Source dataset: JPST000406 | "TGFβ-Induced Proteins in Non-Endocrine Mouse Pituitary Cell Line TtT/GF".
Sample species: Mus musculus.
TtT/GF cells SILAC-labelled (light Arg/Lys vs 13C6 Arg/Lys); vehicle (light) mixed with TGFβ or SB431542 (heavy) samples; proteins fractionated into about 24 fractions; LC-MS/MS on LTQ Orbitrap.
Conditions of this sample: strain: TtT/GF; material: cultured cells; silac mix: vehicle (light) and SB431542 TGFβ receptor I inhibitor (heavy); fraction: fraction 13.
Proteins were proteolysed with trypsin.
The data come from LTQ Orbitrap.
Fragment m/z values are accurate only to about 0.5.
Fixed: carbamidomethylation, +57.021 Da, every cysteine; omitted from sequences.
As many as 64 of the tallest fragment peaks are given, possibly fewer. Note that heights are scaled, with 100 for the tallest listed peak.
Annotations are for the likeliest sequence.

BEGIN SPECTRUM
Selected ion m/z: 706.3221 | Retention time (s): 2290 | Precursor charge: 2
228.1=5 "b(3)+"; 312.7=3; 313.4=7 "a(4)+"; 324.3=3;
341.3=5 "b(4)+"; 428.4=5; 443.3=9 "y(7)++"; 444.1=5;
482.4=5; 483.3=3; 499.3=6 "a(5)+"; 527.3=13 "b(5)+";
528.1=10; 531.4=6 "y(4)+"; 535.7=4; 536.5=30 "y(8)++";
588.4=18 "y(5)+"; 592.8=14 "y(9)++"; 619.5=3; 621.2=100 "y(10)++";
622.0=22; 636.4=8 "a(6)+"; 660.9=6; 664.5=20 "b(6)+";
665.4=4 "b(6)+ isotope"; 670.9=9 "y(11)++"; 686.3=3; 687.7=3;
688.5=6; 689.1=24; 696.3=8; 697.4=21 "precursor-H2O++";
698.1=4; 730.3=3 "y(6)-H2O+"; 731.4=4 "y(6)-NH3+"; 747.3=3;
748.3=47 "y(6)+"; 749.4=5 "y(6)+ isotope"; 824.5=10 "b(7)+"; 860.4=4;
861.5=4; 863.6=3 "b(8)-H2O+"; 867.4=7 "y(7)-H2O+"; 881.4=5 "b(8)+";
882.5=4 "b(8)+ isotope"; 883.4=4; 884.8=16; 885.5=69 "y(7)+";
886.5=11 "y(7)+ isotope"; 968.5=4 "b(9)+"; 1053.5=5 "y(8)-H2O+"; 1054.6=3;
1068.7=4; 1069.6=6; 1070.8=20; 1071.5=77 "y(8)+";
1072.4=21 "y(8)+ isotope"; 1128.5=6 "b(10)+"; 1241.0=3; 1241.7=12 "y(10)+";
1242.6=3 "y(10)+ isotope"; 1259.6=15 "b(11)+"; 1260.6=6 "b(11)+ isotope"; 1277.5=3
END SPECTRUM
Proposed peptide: AVGIWHCGSCMK(+6)
How sure: 99%
PTMs: a heavy SILAC label on K12 | Monoisotopic mass: 1410.6302 Da | Share of listed intensity explained: 76% | Backbone bonds with an ion: 11 of 11 | Protein match: Large ribosomal subunit protein eL43 (Rpl37a, P61514) | Precursor neutral mass: 1410.630 Da